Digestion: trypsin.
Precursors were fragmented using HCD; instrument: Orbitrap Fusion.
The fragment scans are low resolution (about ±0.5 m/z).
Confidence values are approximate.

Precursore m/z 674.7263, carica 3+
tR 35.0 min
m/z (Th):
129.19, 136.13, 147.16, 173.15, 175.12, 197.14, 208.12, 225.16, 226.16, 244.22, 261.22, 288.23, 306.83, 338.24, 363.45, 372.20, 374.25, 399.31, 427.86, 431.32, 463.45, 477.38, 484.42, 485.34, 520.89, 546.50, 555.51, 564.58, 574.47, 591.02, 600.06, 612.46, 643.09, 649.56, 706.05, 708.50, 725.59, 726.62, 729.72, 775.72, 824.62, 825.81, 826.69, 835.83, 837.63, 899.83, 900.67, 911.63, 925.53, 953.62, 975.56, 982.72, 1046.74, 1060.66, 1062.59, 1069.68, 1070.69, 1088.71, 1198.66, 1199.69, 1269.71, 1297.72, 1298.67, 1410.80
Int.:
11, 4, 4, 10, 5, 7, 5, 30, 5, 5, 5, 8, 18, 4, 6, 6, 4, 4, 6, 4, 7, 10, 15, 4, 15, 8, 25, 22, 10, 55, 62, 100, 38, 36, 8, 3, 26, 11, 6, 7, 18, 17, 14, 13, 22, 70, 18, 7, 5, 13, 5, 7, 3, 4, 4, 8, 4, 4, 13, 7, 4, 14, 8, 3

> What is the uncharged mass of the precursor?
Neutral mass: 2021.157 Da; formula: (m/z − 1.00728) × 3.

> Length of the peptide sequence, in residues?
Residue count: 19.

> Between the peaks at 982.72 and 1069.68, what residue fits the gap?
Between the peaks lies a gap of 86.96, matching serine (S), for which the residue mass is 87.03.

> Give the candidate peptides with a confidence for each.
SHFTRPAGVSSAVIPVLRK (almost certain, 99%)

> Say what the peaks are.
m/z 147.16: y1
m/z 612.46: y5
m/z 306.83: y5 2+
m/z 725.59: y6
m/z 363.45: y6 2+
m/z 824.62: y7
m/z 982.72: y9
m/z 1069.68: y10
m/z 775.72: y15 2+
m/z 899.83: y17 2+
m/z 225.16: b2
m/z 372.20: b3
m/z 427.86: b8 2+
m/z 953.62: b9
m/z 477.38: b9 2+
m/z 520.89: b10 2+
m/z 564.58: b11 2+
m/z 1198.66: b12
m/z 600.06: b12 2+
m/z 1297.72: b13
m/z 649.56: b13 2+
m/z 1410.80: b14
m/z 706.05: b14 2+
m/z 574.47: b17 3+
m/z 129.19: y1-H2O
m/z 555.51: b11-H2O 2+
m/z 591.02: b12-H2O 2+
m/z 197.14: a2
m/z 726.62: y6 isotope
m/z 1070.69: y10 isotope
m/z 1199.69: b12 isotope
m/z 1298.67: b13 isotope

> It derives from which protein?
Nucleolar pre-ribosomal-associated protein 1 (URB1, O60287), residues 1282 to 1300.